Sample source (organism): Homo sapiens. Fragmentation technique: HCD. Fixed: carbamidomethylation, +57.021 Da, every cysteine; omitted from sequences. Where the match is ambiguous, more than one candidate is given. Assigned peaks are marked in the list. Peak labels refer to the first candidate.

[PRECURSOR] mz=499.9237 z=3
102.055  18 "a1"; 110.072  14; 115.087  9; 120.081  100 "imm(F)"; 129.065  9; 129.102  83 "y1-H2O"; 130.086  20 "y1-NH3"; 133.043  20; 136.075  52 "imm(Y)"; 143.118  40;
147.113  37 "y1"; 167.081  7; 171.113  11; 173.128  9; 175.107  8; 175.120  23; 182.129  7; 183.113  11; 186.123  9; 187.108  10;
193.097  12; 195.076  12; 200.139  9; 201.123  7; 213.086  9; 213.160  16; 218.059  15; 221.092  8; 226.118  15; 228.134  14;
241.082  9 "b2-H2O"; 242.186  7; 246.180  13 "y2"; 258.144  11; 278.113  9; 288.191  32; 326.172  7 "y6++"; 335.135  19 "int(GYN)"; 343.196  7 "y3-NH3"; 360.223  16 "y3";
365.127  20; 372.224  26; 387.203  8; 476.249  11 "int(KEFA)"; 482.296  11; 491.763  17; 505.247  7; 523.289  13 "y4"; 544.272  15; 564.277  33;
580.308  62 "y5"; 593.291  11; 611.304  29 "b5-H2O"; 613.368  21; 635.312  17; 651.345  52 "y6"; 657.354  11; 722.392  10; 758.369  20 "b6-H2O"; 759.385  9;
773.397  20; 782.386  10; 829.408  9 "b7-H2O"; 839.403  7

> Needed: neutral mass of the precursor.
(m/z − 1.00728) × 3 = 1496.749 Da.

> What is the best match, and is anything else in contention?
EEIKEFAAGYNVK
How sure: confident, 99%
Alternatives: -

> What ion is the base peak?
m/z 120.081 is labelled imm(F), which refers to the immonium ion of phenylalanine.

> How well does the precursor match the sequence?
A theoretical m/z of 499.9243 puts the error at -1.2 ppm.

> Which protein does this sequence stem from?
Phospholipid hydroperoxide glutathione peroxidase GPX4 (GPX4, P36969), residues 114 to 126.